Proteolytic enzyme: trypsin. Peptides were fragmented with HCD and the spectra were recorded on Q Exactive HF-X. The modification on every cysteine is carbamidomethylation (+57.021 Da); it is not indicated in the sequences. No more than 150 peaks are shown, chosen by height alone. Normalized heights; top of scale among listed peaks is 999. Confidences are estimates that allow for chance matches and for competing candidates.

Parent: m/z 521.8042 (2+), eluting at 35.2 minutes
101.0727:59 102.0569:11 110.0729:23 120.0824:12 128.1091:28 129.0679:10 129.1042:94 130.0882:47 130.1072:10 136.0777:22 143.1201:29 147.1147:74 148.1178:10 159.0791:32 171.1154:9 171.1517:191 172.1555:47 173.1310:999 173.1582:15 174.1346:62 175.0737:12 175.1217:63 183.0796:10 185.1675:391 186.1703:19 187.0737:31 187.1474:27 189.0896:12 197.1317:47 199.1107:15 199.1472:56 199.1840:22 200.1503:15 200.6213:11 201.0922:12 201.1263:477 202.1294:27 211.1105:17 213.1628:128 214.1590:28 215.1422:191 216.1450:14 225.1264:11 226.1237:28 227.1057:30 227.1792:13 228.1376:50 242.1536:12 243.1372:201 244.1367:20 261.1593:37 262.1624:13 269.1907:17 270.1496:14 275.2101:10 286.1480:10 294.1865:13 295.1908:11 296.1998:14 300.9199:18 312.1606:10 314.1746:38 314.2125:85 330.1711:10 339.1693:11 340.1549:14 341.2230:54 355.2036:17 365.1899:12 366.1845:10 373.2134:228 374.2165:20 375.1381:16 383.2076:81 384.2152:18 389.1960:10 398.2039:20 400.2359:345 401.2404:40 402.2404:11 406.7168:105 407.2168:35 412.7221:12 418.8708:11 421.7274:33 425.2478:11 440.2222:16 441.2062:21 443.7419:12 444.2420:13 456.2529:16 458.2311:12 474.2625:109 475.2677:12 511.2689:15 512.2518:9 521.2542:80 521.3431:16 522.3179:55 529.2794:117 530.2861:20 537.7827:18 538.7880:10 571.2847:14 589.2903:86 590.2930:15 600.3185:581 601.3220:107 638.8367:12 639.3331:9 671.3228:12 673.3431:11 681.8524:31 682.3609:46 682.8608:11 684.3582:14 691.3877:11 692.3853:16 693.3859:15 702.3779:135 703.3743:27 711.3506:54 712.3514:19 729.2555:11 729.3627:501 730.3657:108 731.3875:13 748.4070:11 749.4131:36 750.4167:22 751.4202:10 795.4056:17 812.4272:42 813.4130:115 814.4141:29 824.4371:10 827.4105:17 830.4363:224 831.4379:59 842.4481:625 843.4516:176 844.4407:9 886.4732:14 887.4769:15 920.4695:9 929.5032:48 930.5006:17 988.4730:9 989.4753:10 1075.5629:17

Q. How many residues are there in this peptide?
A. Number of residues: 9.

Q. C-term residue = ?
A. It is lysine (K).

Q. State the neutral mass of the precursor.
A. 1041.594 Da. Working: subtract the proton mass 1.00728 from the m/z, then multiply by 2.

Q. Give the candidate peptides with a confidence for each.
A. IVQIDTPEK
Conf.: fairly high, 90%

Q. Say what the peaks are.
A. 147.1147 = y1+ | 373.2134 = y3+ | 474.2625 = y4+ | 589.2903 = y5+ | 702.3779 = y6+ | 830.4363 = y7+ | 929.5032 = y8+ | 213.1628 = b2+ | 341.2230 = b3+ | 129.1042 = y1-H2O+ | 130.0882 = y1-NH3+ | 355.2036 = y3-H2O+ | 456.2529 = y4-H2O+ | 571.2847 = y5-H2O+ | 812.4272 = y7-H2O+ | 813.4130 = y7-NH3+ | 406.7168 = y7-H2O++ | 185.1675 = a2+ | 312.1606 = internal-IDT-H2O | 330.1711 = internal-IDT | 458.2311 = internal-QIDT | 101.0727 = Imm-Q | 102.0569 = Imm-E | 130.1072 = y1-H2O+ isotope | 148.1178 = y1+ isotope | 186.1703 = a2+ isotope | 374.2165 = y3+ isotope | 407.2168 = y7-H2O++ isotope | 475.2677 = y4+ isotope | 590.2930 = y5+ isotope | 814.4141 = y7-NH3+ isotope | 831.4379 = y7+ isotope | 930.5006 = y8+ isotope
Probably mixed in: SILEAEPQR (2+), giving 175.1217 = y1+ | 201.1263 = b2+ | 314.2125 = b3+ | 400.2359 = y3+ | 529.2794 = y4+ | 600.3185 = y5+ | 729.3627 = y6+ | 842.4481 = y7+